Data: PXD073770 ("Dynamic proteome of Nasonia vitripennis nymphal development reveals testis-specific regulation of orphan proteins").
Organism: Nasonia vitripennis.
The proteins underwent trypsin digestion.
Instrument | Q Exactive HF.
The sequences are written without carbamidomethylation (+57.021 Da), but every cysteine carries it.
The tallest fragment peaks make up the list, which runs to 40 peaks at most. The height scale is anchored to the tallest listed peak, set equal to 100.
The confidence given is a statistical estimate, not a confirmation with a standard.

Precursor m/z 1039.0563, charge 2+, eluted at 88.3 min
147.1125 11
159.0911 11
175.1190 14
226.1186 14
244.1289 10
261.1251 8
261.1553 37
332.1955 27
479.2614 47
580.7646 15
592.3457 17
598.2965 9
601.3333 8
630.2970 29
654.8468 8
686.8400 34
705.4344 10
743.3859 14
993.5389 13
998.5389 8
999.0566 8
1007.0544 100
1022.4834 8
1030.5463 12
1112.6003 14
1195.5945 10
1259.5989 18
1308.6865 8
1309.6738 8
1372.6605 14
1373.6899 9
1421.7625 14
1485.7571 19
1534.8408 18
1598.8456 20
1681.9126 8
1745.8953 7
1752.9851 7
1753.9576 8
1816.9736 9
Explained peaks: 147.1125 y(1) +K, 261.1553 y(2) +N, 332.1955 y(3) +A, 479.2614 y(4) +F, 592.3457 y(5) +I, 705.4344 y(6) +L, 261.1251 b(2) +M[Oxidation]L, 580.7646 b(10)++, 1259.5989 b(11) +V, 630.2970 b(11)++, 1372.6605 b(12) +L, 686.8400 b(12)++, 1485.7571 b(13) +L, 743.3859 b(13)++, 1598.8456 b(14) +I, 1745.8953 b(15) +F, 1816.9736 b(16) +A, 244.1289 y(2)-NH3, 1195.5945 b(11)-CH4SO, 1421.7625 b(13)-CH4SO, 1534.8408 b(14)-CH4SO, 1681.9126 b(15)-CH4SO, 1007.0544 precursor-CH4SO++, 1030.5463 precursor-NH3++
Matches:
1. M[Oxidation]LAEDELRDAVLLIFANK - 99%
PTMs: oxidation on M1; Formula: C92H153N23O29S; Calculated monoisotopic mass: 2076.0925 Da; Cleavages seen: 9 of 17; Source protein: ADP-ribosylation factor (100115356, A0A7M7G1R8); Position in protein: 110-127; Order not shown by the fragments: M1-L2, A3-A10